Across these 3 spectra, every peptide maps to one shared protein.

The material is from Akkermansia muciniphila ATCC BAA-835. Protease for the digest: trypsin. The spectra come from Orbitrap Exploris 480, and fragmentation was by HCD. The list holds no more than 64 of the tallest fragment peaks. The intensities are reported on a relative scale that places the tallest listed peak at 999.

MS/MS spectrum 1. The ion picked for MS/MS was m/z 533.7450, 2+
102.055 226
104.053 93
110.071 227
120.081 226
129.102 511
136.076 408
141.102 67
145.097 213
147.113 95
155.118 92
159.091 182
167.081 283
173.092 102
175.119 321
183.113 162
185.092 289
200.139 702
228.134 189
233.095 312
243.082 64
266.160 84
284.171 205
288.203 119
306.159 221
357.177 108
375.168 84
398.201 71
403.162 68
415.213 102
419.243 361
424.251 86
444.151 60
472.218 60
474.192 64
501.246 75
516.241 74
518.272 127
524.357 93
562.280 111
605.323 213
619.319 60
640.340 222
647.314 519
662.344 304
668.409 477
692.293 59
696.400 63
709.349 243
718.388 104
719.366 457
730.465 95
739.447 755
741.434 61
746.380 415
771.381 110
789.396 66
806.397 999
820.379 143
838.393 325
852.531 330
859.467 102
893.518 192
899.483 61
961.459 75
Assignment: EMSGGWIMR (prob. 99%)
Fragment matches: 175.119 is y1, 306.159 is y2, 419.243 is y3, 605.323 is y4, 662.344 is y5, 719.366 is y6, 806.397 is y7, 243.082 is b2-H2O, 444.151 is b5-H2O, 102.055 is a1, 233.095 is a2, 104.053 is immonium M, 159.091 is immonium W
Apparently also in the isolation window: NLEFFMHK, charge 2, m/z 533.26; its peaks: 147.113 is y1, 228.134 is b2, 284.171 is y2, 357.177 is b3, 415.213 is y3, 562.280 is y4, 709.349 is y5, 838.393 is y6

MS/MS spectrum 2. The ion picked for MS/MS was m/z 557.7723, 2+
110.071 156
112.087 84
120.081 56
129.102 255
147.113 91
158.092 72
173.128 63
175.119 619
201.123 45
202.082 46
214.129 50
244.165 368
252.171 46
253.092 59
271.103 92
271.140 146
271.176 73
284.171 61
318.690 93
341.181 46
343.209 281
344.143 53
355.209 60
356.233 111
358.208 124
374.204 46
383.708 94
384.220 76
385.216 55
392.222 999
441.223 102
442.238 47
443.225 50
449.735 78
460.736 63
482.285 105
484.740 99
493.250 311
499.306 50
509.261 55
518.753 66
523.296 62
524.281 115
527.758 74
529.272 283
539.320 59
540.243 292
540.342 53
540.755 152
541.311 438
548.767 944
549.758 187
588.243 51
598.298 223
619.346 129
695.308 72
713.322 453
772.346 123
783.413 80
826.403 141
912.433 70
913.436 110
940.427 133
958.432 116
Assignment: ESDFHRPAR (prob. 99%)
Fragment matches: 175.119 is y1, 343.209 is y3, 499.306 is y4, 318.690 is y5 2+, 392.222 is y6 2+, 449.735 is y7 2+, 493.250 is y8 2+, 940.427 is b8, 158.092 is y1-NH3, 482.285 is y4-NH3, 619.346 is y5-NH3, 383.708 is y6-NH3 2+, 441.223 is y7-NH3 2+, 484.740 is y8-NH3 2+, 912.433 is a8, 548.767 is precursor-H2O 2+, 110.071 is immonium H, 112.087 is immonium R-NH3, 120.081 is immonium F

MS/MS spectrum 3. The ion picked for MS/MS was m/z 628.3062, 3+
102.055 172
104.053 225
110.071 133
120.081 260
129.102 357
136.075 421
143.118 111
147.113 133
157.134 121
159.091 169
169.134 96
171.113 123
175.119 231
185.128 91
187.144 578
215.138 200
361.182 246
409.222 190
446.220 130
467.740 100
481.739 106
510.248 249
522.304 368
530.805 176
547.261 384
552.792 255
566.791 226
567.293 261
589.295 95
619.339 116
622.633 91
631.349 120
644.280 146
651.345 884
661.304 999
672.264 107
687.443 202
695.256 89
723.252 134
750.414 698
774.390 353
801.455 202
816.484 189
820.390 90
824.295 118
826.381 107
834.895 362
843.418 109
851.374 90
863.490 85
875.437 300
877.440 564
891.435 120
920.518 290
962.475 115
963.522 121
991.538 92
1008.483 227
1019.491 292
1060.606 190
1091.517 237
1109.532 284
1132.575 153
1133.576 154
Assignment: TLFRETEMTINWGER (prob. 90%)
Fragment matches: 175.119 is y1, 361.182 is y3, 547.261 is y4, 661.304 is y5, 774.390 is y6, 875.437 is y7, 834.895 is y13 2+, 891.435 is y14 2+, 215.138 is b2, 877.440 is b7, 1008.483 is b8, 1109.532 is b9, 644.280 is y5-NH3, 826.381 is y13-NH3 2+, 1091.517 is b9-H2O, 187.144 is a2, 622.633 is precursor-NH3 3+, 102.055 is immonium E, 104.053 is immonium M, 120.081 is immonium F, 159.091 is immonium W

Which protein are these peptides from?
ABC transporter related (Amuc_0996, B2UQT9).

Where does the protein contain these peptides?
TLFRETEMTINWGER (15-29), ESDFHRPAR (143-151), EMSGGWIMR (152-160).

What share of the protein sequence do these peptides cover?
33 of 536 residues (6%).